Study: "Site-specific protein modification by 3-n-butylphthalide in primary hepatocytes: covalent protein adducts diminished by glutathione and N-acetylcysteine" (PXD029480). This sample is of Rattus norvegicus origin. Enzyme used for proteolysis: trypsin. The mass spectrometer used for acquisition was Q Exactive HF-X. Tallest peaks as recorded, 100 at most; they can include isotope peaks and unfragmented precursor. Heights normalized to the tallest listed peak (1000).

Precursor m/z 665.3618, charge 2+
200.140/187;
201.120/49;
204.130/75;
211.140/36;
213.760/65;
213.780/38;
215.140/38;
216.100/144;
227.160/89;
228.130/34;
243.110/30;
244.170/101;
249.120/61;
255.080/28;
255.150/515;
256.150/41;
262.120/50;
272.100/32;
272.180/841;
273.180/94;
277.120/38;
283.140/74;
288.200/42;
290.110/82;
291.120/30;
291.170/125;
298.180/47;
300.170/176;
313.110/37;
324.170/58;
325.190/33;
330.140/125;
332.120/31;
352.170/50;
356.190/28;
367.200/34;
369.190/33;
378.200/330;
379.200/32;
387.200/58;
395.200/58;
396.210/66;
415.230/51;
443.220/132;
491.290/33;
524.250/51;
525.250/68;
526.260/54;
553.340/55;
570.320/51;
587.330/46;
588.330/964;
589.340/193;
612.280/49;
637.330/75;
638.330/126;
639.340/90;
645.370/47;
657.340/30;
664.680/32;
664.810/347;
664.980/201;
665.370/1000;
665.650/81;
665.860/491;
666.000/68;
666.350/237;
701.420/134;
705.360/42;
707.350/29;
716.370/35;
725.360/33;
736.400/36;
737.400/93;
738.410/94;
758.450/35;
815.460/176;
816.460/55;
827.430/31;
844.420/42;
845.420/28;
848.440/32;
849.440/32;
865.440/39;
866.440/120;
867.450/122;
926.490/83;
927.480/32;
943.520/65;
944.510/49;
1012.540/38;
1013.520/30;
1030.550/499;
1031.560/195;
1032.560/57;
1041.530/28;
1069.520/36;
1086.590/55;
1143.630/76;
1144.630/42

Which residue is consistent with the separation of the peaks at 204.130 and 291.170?
It works out to 87.040, which fits serine (S) (residue mass 87.032).

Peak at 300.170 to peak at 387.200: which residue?
Spacing 87.030 -> serine (S), residue mass 87.032.

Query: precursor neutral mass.
The neutral mass is 1328.709 Da, from (m/z − 1.00728) × 2.

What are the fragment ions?
y_2 +GK (204.13), y_3 +S (291.17), y_4 +S (378.20), y_5 +I (491.29), y_6 +P (588.33), y_7 +L (701.42), y_8 +N (815.46), y_9 +Q (943.52), y_10 +S (1030.55), y_11 +L (1143.63), b_2 +WL (300.17), b_3 +S (387.20), y_6-H2O (570.32), y_9-NH3 (926.49), y_10-H2O (1012.54), y_10-NH3 (1013.52), b_3-H2O (369.19), b_5-NH3 (612.28), b_6-NH3 (725.36), a_2 (272.18), int QN (243.11), int SQN (330.14), int QNL (356.19), y_4 M+1 (379.20), y_8 M+1 (816.46), y_10 M+1 (1031.56), y_10 M+2 (1032.56), y_11 M+1 (1144.63)

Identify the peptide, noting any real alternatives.
1. WLSQNLPISSGK (99%)

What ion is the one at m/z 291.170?
The peak at m/z 291.170 comes from y_3, that is, the last 3 residues (SGK), charge 1+.

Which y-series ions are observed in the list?
y2, y3, y4, y5, y6, y7, y8, y9, y10 and y11.

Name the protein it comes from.
3-mercaptopyruvate sulfurtransferase (Mpst, P97532), residues 135 to 146.

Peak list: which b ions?
b2 and b3.